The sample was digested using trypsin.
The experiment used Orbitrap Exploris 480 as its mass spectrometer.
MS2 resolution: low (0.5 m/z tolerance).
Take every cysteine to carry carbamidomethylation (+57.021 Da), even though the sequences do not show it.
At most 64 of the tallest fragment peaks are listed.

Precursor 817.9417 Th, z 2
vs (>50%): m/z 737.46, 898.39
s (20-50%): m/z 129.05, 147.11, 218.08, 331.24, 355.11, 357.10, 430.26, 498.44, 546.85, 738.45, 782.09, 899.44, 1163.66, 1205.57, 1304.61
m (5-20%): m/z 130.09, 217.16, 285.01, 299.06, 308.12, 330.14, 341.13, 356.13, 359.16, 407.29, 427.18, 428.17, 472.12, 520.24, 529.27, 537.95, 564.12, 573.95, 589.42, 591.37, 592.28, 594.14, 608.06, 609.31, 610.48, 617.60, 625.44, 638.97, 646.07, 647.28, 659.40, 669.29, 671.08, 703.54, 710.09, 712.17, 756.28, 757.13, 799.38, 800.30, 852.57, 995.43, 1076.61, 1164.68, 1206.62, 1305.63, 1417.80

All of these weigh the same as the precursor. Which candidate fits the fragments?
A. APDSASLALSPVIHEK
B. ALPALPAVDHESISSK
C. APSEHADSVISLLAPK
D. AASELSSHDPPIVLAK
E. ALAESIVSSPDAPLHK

D
Counting the matched b and y ions gives 4 for A, 2 for B, 4 for C, 22 for D and 5 for E.

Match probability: 99%
Assigned peaks: 129.05 [y1-H2O], 147.11 [y1], 218.08 [y2], 331.24 [y3], 341.13 [b4-H2O], 359.16 [b4], 430.26 [y4], 472.12 [b5], 498.44 [b10 2+], 546.85 [b11 2+], 638.97 [y12 2+], 703.54 [y13 2+], 737.46 [y7], 738.45 [y7 isotope], 852.57 [y8], 898.39 [b9], 899.44 [b9 isotope], 995.43 [b10], 1076.61 [y10], 1163.66 [y11], 1164.68 [y11 isotope], 1205.57 [b12], 1206.62 [b12 isotope], 1304.61 [b13], 1305.63 [b13 isotope], 1417.80 [b14]